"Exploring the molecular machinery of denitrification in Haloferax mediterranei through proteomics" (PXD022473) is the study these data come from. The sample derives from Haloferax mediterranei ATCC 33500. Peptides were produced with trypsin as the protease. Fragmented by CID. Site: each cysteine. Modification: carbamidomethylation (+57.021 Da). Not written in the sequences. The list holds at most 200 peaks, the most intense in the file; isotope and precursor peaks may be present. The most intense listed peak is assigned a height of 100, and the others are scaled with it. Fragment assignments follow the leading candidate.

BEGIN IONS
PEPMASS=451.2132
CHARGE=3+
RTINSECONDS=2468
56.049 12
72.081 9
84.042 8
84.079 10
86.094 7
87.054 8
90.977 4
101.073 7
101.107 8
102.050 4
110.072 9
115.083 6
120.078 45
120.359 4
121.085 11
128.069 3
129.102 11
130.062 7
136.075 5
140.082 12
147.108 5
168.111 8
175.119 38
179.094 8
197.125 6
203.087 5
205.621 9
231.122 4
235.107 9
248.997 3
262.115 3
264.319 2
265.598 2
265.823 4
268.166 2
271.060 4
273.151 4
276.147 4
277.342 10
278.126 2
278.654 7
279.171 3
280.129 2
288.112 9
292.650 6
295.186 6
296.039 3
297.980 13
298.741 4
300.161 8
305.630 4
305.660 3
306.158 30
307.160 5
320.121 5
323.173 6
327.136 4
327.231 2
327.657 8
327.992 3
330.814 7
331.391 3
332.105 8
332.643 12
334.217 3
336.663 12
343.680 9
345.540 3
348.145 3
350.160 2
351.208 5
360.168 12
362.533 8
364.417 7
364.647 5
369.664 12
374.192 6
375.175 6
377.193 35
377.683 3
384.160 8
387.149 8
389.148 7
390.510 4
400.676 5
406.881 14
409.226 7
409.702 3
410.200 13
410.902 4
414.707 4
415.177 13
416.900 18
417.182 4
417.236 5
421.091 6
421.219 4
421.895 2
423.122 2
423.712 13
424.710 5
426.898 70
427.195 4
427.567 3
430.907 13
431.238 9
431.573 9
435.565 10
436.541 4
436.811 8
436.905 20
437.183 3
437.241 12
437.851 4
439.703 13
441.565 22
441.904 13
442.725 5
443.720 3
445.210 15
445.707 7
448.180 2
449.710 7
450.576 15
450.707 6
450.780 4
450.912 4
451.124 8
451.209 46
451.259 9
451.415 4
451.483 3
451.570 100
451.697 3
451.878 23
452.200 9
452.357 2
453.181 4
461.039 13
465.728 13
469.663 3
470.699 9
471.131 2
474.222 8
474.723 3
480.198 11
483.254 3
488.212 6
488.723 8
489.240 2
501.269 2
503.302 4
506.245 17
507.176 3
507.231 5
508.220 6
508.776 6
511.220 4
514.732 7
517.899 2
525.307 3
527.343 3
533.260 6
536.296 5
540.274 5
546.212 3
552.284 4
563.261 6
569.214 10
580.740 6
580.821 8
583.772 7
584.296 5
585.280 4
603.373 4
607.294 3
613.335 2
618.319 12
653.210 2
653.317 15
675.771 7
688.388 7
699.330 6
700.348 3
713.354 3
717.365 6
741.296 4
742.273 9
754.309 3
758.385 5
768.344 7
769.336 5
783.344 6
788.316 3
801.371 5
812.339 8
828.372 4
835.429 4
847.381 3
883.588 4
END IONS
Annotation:
m/z 175.12: y1
m/z 306.16: y2
m/z 377.19: y3
m/z 506.25: y4
m/z 653.32: y5
m/z 768.34: y6
m/z 584.30: b5
m/z 292.65: b5 2+
m/z 699.33: b6
m/z 350.16: b6 2+
m/z 488.21: b8 2+
m/z 360.17: y3-NH3
m/z 168.11: b2-H2O
m/z 828.37: b7-H2O
m/z 415.18: b7-NH3 2+
m/z 514.73: b9-H2O 2+
m/z 580.74: b10-NH3 2+
m/z 295.19: a3
m/z 445.21: p-H2O 3+
m/z 451.21: p 3+
m/z 84.08: imm. K-NH3
m/z 87.05: imm. N
m/z 101.11: imm. K
m/z 110.07: imm. H
m/z 120.08: imm. F
m/z 307.16: y2 M+1
Candidate peptides:
- GKHNFDFEAMR, very strong, 99%
Modified residues: none; Chemical formula: C59H86N18O17S; Calculated mass: 1350.6139 Da; Precursor mass error: +2.9 ppm; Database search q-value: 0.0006; Protein: Copper-containing nitrite reductase (aniA, I3R6L2); Taxon: Haloferax mediterranei; Observed mass: 1350.618 Da; Stretches of unproven order: G1-F5